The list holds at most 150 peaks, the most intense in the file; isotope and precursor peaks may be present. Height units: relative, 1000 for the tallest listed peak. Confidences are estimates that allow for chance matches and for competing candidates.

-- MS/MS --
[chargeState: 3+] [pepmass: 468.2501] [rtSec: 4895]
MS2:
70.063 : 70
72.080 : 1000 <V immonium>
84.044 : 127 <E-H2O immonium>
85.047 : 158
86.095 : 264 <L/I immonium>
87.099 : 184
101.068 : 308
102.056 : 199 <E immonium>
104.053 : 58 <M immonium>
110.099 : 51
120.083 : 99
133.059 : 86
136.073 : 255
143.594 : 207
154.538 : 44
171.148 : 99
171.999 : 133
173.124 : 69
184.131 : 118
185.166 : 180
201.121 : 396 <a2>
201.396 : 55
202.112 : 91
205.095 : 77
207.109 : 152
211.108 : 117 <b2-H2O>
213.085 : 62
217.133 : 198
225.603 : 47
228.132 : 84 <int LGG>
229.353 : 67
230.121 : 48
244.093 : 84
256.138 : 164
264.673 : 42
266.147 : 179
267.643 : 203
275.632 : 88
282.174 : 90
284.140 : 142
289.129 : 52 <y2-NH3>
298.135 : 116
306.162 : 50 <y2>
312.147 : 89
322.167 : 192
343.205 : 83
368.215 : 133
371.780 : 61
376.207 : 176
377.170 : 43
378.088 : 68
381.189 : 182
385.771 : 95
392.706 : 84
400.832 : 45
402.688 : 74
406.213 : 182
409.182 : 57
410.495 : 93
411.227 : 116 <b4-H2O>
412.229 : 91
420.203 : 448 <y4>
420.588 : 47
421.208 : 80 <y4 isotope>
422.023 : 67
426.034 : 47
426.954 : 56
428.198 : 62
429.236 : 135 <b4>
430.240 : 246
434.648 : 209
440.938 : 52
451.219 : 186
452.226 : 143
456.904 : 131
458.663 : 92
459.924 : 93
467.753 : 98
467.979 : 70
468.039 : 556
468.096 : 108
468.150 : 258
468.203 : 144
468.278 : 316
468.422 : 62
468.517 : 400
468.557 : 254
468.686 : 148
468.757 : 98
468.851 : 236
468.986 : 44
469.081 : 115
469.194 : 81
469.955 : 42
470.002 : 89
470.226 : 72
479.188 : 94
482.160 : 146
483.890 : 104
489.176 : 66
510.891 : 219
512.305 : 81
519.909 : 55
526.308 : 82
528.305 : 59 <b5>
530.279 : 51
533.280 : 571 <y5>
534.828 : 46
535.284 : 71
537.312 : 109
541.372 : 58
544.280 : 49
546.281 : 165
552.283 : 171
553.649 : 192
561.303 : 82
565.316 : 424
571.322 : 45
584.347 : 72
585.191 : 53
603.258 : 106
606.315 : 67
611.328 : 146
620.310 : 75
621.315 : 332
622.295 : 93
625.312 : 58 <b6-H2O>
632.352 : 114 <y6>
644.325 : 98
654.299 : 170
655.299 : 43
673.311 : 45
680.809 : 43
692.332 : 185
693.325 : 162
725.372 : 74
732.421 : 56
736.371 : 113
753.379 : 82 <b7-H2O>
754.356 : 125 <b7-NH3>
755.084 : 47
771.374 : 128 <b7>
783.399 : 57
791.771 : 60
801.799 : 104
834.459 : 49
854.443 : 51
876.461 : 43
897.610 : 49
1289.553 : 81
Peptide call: VETVVDQVLGGMR (90%)
Modifications: none | Elemental formula: C59H103N17O20S | Theoretical neutral mass: 1401.7286 Da | Precursor error: -0.1 ppm | Explained intensity: 22% | Backbone bonds with an ion: 6 of 12 | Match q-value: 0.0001 | From protein: Arginine--tRNA ligase (argS, I3R1D8) | Species: Haloferax mediterranei | Measured neutral mass: 1401.728 Da | Residues the ladder does not order: V1-V4, D6-Q7, M12-R13

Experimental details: The specimen is from Haloferax mediterranei ATCC 33500. Recorded for this sample: strain: R-4 (ATCC 33500); material: membrane fraction (detergent micelles); genotype: wild type; treatment: anaerobic with 50 mM nitrate (denitrifying); time: 6 days anaerobic incubation; medium: 20% salt water with 0.5% yeast extract; extract: Triton X-100 solubilised membrane proteins; method: reversed-phase peptide LC, positive ESI QTOF, Auto MS/MS. Protease for the digest: trypsin. Fragmentation method: CID.